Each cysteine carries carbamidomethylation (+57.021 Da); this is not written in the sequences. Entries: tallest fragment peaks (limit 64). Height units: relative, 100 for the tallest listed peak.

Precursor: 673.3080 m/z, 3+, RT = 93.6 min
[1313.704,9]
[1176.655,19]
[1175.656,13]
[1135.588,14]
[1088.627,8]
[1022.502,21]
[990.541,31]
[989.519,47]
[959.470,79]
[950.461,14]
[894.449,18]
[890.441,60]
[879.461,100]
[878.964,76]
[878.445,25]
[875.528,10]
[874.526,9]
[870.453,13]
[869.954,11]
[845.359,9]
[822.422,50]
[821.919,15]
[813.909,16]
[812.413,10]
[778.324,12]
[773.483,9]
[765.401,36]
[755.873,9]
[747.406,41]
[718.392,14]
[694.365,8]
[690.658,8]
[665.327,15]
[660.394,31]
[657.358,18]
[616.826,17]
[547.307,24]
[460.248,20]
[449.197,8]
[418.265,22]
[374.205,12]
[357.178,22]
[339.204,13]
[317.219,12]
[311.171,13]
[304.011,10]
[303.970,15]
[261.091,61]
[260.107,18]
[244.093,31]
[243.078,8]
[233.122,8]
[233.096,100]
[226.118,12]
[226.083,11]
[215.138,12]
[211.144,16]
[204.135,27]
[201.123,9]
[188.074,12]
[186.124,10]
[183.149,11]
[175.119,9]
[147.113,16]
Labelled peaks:
147.113	y1
747.406	y6
374.205	y6^2
878.445	y7
244.093	b2
778.324	b6
226.083	b2-H2O
Peptide: DQSHFYFSQMPQIFDK
Confidence in the match: fairly high, 90%
Other contenders: none
Modified residues: none
Molecular formula: C93H128N22O27S
Calculated monoisotopic mass: 2016.9040 Da
Backbone bonds with an ion: 5 of 15
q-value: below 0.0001
From protein: Thyroid hormone receptor interactor 10 (TRIP10, A2VDU0)
Position in protein: 200-215
Protein's organism: Bos taurus
Observed mass: 2016.902 Da
Residues the ladder does not order: D1-Q2, S3-Y6, F7-Q9, P11-D15

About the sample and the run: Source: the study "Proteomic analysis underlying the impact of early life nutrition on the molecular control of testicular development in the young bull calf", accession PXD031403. The sample was prepared from Bos taurus. The proteins had been digested by trypsin. The instrument was Q Exactive, and the fragmentation method was HCD.